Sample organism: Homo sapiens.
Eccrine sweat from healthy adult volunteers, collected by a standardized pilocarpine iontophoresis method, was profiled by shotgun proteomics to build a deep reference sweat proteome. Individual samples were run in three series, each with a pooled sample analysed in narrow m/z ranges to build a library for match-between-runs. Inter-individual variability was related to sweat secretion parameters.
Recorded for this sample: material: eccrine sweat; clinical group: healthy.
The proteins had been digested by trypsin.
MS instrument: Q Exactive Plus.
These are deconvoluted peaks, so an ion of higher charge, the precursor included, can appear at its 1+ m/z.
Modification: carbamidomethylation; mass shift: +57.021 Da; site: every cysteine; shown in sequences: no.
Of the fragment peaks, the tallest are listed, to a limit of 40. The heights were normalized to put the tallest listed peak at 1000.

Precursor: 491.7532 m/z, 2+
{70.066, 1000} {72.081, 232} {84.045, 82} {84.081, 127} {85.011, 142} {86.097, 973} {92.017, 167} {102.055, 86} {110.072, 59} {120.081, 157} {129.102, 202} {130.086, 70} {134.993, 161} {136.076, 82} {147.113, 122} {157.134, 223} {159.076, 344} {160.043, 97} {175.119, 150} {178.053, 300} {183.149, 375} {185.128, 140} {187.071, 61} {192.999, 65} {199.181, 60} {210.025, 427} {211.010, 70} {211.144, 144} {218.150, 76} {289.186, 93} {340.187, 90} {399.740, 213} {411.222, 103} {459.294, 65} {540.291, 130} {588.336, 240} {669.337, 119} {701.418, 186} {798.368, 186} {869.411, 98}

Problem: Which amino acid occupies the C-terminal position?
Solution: That is arginine (R).

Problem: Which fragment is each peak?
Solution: 175.119 (y1 +R); 540.291 (y4 +AFF); 669.337 (y5 +E); 798.368 (y6 +E); 869.411 (y7 +A); 185.128 (b2 +LA); 157.134 (a2); 84.045 (imm E-H2O); 86.097 (imm L/I); 102.055 (imm E); 120.081 (imm F)

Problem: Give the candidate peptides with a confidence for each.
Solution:
1. LAEEAFFR - 0.99

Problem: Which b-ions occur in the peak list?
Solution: b2.

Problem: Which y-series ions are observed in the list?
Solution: y1, y4, y5, y6 and y7.